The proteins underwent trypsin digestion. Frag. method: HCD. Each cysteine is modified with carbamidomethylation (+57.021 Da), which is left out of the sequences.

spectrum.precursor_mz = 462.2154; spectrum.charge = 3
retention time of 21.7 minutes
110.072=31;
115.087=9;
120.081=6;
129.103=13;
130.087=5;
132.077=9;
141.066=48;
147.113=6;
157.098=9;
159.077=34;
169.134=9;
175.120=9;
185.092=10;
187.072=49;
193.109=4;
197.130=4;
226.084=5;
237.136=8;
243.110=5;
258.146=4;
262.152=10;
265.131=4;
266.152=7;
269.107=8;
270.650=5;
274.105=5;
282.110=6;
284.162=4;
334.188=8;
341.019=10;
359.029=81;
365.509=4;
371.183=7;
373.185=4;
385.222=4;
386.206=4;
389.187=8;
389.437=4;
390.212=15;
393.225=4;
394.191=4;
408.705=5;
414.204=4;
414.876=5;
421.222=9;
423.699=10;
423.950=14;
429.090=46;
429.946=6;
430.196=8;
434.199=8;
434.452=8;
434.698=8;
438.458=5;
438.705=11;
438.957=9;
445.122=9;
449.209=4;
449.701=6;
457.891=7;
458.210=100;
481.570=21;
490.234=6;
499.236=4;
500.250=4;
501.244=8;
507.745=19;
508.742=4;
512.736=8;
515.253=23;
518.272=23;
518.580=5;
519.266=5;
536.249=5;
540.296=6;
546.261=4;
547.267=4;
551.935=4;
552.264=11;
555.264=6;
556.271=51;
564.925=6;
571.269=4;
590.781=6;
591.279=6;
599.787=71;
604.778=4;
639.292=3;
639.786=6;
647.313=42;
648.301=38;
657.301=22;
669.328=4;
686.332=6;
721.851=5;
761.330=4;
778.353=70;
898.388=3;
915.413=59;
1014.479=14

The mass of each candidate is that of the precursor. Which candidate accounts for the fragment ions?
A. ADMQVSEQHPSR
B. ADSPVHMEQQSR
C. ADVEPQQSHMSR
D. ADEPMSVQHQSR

ADSPVHMEQQSR, choice B. The b and y ions that match come to 5 for A, 15 for B, 5 for C and 7 for D.

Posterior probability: 99%
Interpreted peaks: {"110.072": "immonium H", "157.098": "int SP-CO", "159.077": "a2", "169.134": "int PV-CO", "175.120": "y1", "185.092": "int SP", "187.072": "b2", "197.130": "int PV", "237.136": "int VH", "262.152": "y2", "266.152": "int SPV-H2O", "269.107": "int HM", "274.105": "b3", "284.162": "int SPV", "334.188": "int PVH", "371.183": "y9³⁺", "373.185": "y3-NH3", "390.212": "y3", "421.222": "int SPVH", "449.209": "y7-H2O²⁺", "449.701": "y7-NH3²⁺", "458.210": "y7²⁺", "499.236": "y8-NH3²⁺", "501.244": "y4-NH3", "507.745": "y8²⁺", "518.272": "y4", "547.267": "y9-H2O²⁺", "556.271": "y9²⁺", "590.781": "y10-H2O²⁺", "591.279": "y10-NH3²⁺", "599.787": "y10²⁺", "647.313": "y5", "648.301": "y11-H2O²⁺", "657.301": "y11²⁺", "761.330": "y6-NH3", "778.353": "y6", "898.388": "y7-NH3", "915.413": "y7", "1014.479": "y8"}